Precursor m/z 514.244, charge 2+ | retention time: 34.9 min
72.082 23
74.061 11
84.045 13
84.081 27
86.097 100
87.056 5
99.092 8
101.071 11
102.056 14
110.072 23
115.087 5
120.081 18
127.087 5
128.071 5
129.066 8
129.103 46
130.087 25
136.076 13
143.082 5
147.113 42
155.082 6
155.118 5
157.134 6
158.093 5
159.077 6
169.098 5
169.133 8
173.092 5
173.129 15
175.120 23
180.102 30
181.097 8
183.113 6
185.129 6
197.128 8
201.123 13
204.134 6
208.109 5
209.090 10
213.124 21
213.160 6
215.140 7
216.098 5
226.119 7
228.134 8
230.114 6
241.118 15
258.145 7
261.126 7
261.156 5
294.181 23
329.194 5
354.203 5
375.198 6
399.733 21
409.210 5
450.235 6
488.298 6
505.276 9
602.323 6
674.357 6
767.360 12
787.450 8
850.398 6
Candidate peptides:
* IM(ox)TQEDFK [high]
Elemental formula: C44H70N10O16S; Theoretical neutral mass: 1026.4692 Da; Intensity explained: 46%; Taxon: Caenorhabditis elegans; Neutral mass: 1026.473 Da; Order taken from the database: I1-M2, T3-E5
Fragment ions: 74.061 immonium T, 84.045 immonium E-H2O, 84.081 immonium K-NH3, 86.097 immonium L/I, 101.071 immonium Q, 102.056 immonium E, 120.081 immonium F, 129.103 y1-H2O, 130.087 y1-NH3, 147.113 y1, 197.128 b2-CH4SO, 261.126 b2, 294.181 y2, 409.210 y3, 767.360 y6, 850.398 y7-CH4SO

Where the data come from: Species in the dataset: Caenorhabditis elegans and Homo sapiens. The enzyme used for digestion was trypsin. Instrument: Q Exactive HF, HCD.